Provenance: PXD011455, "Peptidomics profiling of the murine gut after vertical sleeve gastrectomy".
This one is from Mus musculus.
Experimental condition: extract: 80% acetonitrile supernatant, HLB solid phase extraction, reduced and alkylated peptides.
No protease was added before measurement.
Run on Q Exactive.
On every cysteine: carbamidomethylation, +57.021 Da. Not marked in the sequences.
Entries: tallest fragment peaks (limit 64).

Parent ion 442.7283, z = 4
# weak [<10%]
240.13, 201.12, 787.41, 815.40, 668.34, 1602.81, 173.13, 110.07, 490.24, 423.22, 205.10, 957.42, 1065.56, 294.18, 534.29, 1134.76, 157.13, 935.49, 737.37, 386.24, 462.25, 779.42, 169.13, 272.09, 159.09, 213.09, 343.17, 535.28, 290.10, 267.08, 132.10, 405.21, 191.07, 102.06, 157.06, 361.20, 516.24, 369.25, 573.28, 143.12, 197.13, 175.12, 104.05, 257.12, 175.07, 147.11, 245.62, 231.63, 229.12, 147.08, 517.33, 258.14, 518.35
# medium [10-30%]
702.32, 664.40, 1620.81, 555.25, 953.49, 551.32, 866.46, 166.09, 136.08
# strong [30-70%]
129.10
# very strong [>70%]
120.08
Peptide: FGREPDLSSDIKEKF (confident, 99%)
Formula: C79H122N20O26
Calculated monoisotopic mass: 1766.8839 Da
Backbone bonds with an ion: 12 of 14
Organism: Mus musculus
Neutral mass: 1766.884 Da
Stretches of unproven order: G2-R3, P5-D6
Peaks accounted for:
102.06 imm. E
120.08 imm. F
147.08 SS-CO internal
157.06 SS-H2O internal
166.09 y1
173.13 LS-CO internal
175.07 SS internal
201.12 LS internal
213.09 PD internal
229.12 DL internal
240.13 KE-H2O internal
245.62 b4²⁺
258.14 KE internal
272.09 SSD-H2O internal
290.10 SSD internal
294.18 y2
343.17 GRE internal
361.20 b3
386.24 KEK internal
405.21 y3-H2O
423.22 y3
462.25 a4
490.24 b4
534.29 y4-NH3
551.32 y4
664.40 y5
702.32 b6
779.42 y6
787.41 a7
815.40 b7
866.46 y7
935.49 y8-H2O
953.49 y8
1602.81 b14
1620.81 y14